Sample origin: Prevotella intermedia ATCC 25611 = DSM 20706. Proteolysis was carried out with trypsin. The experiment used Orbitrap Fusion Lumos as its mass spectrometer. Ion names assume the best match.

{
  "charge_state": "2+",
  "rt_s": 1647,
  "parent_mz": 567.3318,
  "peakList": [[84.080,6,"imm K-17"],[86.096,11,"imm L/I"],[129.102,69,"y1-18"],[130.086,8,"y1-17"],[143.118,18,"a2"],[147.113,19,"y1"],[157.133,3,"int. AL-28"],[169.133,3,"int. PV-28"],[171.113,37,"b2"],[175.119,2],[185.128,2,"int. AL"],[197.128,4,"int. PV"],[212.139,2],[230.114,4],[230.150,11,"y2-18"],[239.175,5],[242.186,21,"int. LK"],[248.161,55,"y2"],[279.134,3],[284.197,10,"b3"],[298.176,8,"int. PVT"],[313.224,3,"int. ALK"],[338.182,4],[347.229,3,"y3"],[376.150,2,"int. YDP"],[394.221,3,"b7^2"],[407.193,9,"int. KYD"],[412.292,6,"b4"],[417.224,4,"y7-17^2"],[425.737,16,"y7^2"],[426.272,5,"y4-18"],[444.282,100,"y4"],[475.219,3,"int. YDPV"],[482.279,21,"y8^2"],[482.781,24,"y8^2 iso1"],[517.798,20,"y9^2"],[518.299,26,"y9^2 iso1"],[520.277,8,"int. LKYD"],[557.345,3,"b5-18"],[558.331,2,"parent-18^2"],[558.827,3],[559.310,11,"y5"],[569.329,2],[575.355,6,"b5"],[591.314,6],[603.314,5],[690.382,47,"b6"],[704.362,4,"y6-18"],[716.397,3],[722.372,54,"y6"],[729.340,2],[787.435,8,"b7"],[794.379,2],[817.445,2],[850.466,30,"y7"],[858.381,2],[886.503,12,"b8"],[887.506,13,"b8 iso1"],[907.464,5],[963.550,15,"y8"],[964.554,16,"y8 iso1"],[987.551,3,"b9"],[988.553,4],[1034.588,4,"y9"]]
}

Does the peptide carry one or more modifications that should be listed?
No, none.

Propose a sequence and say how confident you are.
VALKYDPVTK
Probability: 99%